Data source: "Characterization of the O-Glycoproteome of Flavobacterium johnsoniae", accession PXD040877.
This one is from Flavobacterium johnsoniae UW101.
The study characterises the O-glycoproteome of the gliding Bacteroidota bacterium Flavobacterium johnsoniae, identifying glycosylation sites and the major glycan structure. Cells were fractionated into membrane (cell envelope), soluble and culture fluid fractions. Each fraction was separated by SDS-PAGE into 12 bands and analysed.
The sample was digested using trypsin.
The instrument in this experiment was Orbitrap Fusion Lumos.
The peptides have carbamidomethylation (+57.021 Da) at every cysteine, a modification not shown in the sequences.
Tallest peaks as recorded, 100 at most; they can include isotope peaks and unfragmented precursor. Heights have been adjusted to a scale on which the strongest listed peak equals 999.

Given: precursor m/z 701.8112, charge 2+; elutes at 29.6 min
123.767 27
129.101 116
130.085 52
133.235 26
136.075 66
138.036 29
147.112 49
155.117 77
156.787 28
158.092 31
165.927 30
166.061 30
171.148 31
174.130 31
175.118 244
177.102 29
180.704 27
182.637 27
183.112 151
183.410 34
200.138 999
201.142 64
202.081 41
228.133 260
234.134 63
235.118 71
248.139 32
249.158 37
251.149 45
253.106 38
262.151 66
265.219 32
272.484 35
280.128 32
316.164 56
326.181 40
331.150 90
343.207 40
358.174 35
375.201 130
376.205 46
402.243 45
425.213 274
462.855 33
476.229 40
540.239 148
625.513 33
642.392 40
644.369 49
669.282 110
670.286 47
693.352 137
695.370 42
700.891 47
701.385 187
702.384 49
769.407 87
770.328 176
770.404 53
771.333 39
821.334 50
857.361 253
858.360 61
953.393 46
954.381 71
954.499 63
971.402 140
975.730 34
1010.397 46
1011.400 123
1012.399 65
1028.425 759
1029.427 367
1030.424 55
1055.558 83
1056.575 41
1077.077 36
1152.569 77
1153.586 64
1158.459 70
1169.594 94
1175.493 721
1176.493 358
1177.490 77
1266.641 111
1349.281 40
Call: NLFGNSTEDYSR (near certain, 99%)
Modifications: none; Calculated mass: 1401.6161 Da; Precursor mass error: -5.9 ppm; Matched intensity: 67%; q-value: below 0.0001; From protein: Uncharacterized protein (Fjoh_0587, A5FMF0); Position in protein: 280-291; Taxon: Flavobacterium johnsoniae
Annotation: imm Y = 136.075 | y1-NH3 = 158.092 | y1 = 175.118 | a2 = 200.138 | a2 isotope = 201.142 | int NS = 202.081 | b2 = 228.133 | y2 = 262.151 | b3-NH3 = 358.174 | b3 = 375.201 | b3 isotope = 376.205 | y3 = 425.213 | y4 = 540.239 | y5 = 669.282 | y5 isotope = 670.286 | y6 = 770.328 | y6 isotope = 771.333 | y7 = 857.361 | y7 isotope = 858.360 | y8-H2O = 953.393 | y8-NH3 = 954.381 | y8 = 971.402 | y9-NH3 = 1011.400 | y9-NH3 isotope = 1012.399 | y9 = 1028.425 | y9 isotope = 1029.427 | y9 2nd isotope = 1030.424 | y10-NH3 = 1158.459 | y10 = 1175.493 | y10 isotope = 1176.493 | y10 2nd isotope = 1177.490